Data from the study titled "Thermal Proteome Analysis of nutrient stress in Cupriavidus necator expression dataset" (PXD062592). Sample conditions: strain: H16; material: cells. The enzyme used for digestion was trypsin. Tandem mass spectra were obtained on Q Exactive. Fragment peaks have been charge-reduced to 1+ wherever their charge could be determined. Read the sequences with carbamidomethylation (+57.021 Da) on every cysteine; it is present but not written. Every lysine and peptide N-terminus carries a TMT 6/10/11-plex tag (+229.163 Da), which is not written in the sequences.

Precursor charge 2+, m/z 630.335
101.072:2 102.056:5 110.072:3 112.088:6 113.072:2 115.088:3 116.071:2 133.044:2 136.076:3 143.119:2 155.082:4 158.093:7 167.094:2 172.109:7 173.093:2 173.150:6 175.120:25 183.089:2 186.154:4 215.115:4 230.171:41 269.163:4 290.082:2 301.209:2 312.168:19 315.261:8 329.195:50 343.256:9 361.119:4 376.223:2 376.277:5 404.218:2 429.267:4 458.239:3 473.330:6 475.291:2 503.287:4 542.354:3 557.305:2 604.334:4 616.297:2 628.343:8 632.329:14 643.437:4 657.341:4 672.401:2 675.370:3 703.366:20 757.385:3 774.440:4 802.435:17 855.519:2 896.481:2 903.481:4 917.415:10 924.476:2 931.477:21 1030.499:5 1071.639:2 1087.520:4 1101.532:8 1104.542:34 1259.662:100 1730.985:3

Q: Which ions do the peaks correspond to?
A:
y1 +R	175.12
y3 +PG	329.20
y4 +E	458.24
y5 +V	557.31
y6 +A	628.34
y7 +E	757.39
y8 +C	917.42
b1 +L	343.26
b2 +C	503.29
b3 +E	632.33
b4 +A	703.37
b5 +V	802.44
b6 +E	931.48
y1-NH3	158.09
y2-NH3	215.12
y3-NH3	312.17
a1	315.26
a2	475.29
a3	604.33
a4	675.37
a5	774.44
a6	903.48
precursor	1259.66
internal PG	155.08
internal CE	290.08
internal CEA	361.12
immonium E	102.06
immonium R-NH3	112.09
immonium C(cam)	133.04
whole tag	230.17

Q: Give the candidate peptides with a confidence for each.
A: LCEAVEPGR, 99%